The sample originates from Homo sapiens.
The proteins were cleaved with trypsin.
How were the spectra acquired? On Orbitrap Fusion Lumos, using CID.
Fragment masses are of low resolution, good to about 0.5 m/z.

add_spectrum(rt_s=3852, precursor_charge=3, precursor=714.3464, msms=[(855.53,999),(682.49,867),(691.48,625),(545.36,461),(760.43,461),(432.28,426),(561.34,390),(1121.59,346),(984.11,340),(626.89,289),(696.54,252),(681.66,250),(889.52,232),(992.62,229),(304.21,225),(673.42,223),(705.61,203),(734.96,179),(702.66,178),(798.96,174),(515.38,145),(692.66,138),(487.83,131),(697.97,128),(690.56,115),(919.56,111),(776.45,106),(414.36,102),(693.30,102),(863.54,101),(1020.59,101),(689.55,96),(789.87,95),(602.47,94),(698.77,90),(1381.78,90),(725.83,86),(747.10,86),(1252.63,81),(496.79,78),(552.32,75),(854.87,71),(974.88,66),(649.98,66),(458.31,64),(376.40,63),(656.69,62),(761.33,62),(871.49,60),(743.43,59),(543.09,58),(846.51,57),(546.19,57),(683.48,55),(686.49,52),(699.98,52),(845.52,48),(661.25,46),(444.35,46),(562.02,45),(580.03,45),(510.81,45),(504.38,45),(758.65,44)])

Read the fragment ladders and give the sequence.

Precursor m/z = 714.3464, charge = 3+, neutral mass = 2140.017 Da.

y series read C-terminus first; origin at water plus a proton (19.018):
y2 304.21: +285.19 = a gap that may be E + R, or V + W (this step gives no order)
y3 432.28: +128.07 = Q
y4 545.36: +113.08 = L/I
y5 673.42: +128.06 = Q
y6 760.43: +87.01 = S
y7 889.52: +129.09 = E
y8 1020.59: +131.07 = M
The whole peptide (MH+) lies 1120.43 above the last y ion, matching a stretch that the mass alone does not identify

Take a proton (1.007) as the start and read the b series from the N-terminus:
b2 444.35: +443.34 = a gap that may be D + V, or L/I + T, after taking off the terminal +229.16 (this step gives no order)
b3 515.38: +71.03 = A
b4 602.47: +87.09 = S
b5 689.55: +87.08 = S
b6 776.45: +86.90 = S
b7 863.54: +87.09 = S
b8 992.62: +129.08 = E
b9 1121.59: +128.97 = E
b10 1252.63: +131.04 = M
b11 1381.78: +129.15 = E

What the steps support is (443.34 Da)ASSSSEEMESQLQ(285.19 Da); they leave the rest open. L = Leu or Ile.

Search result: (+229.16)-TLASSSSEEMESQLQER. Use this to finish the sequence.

443.34 Da is (+229.16)-TL, whose residues add up to 443.295.
285.19 Da is ER, whose residues add up to 285.144.
The whole peptide comes to 2140.016 Da, against 2140.017 measured.

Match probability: 99%
Annotated peaks:
304.21  y2
432.28  y3
444.35  b2
487.83  b8-H2O^2
496.79  b8^2
510.81  y8^2
515.38  b3
545.36  y4
546.19  y4 isotope
552.32  b9-H2O^2
561.34  b9^2
602.47  b4
626.89  b10^2
673.42  y5
682.49  b11-H2O^2
689.55  b5
691.48  b11^2
725.83  b12-H2O^2
734.96  b12^2
743.43  y6-NH3
760.43  y6
761.33  y6 isotope
776.45  b6
789.87  b13-H2O^2
798.96  b13^2
845.52  b7-H2O
855.53  b14^2
863.54  b7
871.49  y7-H2O
889.52  y7
919.56  b15^2
984.11  b16^2
992.62  b8
1020.59  y8
1121.59  b9
1252.63  b10
1381.78  b11